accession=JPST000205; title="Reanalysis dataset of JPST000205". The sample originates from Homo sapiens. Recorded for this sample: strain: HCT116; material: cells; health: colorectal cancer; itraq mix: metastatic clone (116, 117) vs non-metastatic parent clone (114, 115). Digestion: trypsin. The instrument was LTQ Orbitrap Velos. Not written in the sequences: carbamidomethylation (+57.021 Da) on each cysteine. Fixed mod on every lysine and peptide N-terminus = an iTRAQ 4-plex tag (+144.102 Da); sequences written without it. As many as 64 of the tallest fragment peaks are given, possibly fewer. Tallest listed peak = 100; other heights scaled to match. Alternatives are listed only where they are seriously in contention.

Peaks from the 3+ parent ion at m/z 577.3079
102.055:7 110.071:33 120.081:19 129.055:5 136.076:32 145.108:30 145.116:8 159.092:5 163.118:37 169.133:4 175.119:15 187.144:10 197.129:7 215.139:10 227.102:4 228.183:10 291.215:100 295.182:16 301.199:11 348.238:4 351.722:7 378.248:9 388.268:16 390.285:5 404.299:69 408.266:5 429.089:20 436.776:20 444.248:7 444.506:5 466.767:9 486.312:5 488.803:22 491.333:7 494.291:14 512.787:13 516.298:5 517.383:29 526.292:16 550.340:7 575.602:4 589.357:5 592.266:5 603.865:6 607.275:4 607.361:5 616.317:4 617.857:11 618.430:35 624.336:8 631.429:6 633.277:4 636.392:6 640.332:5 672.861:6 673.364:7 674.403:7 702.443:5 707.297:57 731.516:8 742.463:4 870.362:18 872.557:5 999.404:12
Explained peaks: 102.06: Imm-E, 136.08: Imm-Y, 187.14: IT-CO internal, 197.13: IT-H2O internal, 215.14: IT internal, 291.22: y1, 404.30: y2, 517.38: y3, 592.27: b5, 618.43: y4, 707.30: b6, 731.52: y5, 870.36: b7, 999.40: b8
Candidates, best first:
* SDTSGDYEITLLK	0.99
Share of listed intensity explained: 45%; Protein match: Annexin A3 (ANXA3, P12429); Residues the ladder does not order: S1-G5